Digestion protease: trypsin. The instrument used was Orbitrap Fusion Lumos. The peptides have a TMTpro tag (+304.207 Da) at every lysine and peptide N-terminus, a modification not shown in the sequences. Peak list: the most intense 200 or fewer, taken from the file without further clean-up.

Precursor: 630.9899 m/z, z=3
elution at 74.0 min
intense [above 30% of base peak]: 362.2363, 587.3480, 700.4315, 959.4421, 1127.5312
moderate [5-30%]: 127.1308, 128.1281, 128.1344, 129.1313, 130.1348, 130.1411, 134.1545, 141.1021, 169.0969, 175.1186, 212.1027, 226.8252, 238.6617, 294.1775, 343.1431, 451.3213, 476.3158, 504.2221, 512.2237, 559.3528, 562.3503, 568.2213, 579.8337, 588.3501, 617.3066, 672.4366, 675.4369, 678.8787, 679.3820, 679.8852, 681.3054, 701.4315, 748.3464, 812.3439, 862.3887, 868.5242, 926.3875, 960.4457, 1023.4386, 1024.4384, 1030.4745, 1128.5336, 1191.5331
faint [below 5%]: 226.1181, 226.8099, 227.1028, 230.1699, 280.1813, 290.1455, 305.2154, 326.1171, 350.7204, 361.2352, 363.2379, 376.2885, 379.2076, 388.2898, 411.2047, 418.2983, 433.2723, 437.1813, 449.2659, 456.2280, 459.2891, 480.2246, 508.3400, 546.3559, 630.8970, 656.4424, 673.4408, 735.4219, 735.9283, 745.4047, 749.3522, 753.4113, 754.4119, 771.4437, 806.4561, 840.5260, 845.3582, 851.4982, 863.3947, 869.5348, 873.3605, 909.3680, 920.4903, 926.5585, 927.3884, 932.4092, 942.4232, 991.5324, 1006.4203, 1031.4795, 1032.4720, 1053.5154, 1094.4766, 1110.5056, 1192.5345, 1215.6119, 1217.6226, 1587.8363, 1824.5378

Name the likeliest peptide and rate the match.
GPQLPAPNMLMM(ox)DR (confidence 95%)

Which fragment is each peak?
reporter ion (127.13) | reporter ion (128.13) | reporter ion (128.13) | reporter ion (129.13) | reporter ion (130.13) | reporter ion (130.14) | reporter ion (134.15) | PA-CO internal (141.10) | PA internal (169.10) | y1 (175.12) | PN internal (212.10) | PQ internal (226.12) | y2 (290.15) | whole tag (305.22) | PNM internal (343.14) | b1 (362.24) | b1 13C (363.24) | y3 (437.18) | PNML internal (456.23) | b2 (459.29) | y8-CH4SO 2+ (480.22) | y4-CH4SO (504.22) | y8 2+ (512.22) | a3 (559.35) | y4 (568.22) | b3 (587.35) | b3 13C (588.35) | y5-CH4SO (617.31) | a4 (672.44) | a4 13C (673.44) | y5 (681.31) | b4 (700.43) | b4 13C (701.43) | y6-CH4SO (748.35) | y6-CH4SO 13C (749.35) | y6 (812.34) | a6 (840.53) | b6-NH3 (851.50) | y7-CH4SO (862.39) | y7-CH4SO 13C (863.39) | b6 (868.52) | b6 13C (869.53) | y7-NH3 (909.37) | y7 (926.39) | y7 13C (927.39) | y8-CH4SO (959.44) | y8-CH4SO 13C (960.45) | y8-NH3 (1006.42) | y8 (1023.44) | y8 13C (1024.44) | y9-CH4SO (1030.47) | y9-CH4SO 13C (1031.48) | y9 (1094.48) | y10-CH4SO (1127.53) | y10-CH4SO 13C (1128.53) | y10 (1191.53) | y10 13C (1192.53)

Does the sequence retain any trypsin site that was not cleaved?
Count: 0.

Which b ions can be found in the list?
b1, b2, b3, b4 and b6.

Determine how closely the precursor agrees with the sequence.
The m/z should be 630.9902 in theory, so the error is -0.4 ppm.